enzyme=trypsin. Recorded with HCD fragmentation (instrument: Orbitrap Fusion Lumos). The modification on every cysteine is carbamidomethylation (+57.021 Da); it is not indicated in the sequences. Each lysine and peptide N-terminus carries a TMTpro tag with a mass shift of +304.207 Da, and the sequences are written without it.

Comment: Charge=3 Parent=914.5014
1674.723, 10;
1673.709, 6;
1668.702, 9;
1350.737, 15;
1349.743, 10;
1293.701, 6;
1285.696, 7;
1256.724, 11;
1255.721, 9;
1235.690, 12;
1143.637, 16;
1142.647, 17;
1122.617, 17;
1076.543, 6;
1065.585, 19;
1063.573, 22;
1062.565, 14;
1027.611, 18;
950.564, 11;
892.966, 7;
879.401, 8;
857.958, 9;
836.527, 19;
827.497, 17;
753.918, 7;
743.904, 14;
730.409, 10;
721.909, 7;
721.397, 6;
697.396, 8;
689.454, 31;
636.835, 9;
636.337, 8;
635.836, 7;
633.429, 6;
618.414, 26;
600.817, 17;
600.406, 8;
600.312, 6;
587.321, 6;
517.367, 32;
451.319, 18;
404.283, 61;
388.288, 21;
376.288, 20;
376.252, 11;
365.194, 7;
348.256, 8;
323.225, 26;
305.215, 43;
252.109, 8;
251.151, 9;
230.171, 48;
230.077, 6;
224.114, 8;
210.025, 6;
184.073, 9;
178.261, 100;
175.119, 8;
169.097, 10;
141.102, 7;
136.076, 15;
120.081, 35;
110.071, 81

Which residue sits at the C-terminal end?
Alanine, i.e. A.

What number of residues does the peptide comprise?
Number of residues: 20.

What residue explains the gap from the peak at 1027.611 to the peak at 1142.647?
The gap comes to 115.036. The residue that fits is aspartate (D), residue mass 115.027.

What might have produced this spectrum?
VITAFNDGLNHLDSLKGTFA (90%)

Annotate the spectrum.
- 110.071: immonium H
- 404.283: b1
- 305.215: whole tag
- 120.081: immonium F
- 517.367: b2
- 689.454: b4
- 618.414: b3
- 376.288: a1
- 1065.585: b7
- 836.527: b5
- 1027.611: y7
- 827.497: y5
- 1122.617: b8
- 1142.647: y8
- 1350.737: b10 M+1
- 743.904: b11++
- 1062.565: y17++
- 1235.690: b9
- 1256.724: y9 M+1
- 950.564: b6
- 1349.743: b10
- 857.958: b13++
- 1255.721: y9
- 251.151: internal HL
- 600.406: b3-H2O
- 252.109: internal NH
- 224.114: internal NH-CO
- 365.194: internal LNH
- 892.966: b14-NH3++
- 753.918: y11++
- 230.077: internal ND
- 633.429: internal SLK

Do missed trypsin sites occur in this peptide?
1 skipped, after K16.

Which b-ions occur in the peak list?
b1, b2, b3, b4, b5, b6, b7, b8, b9, b10, b11 and b13.

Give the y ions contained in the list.
y5, y7, y8, y9, y11 and y17.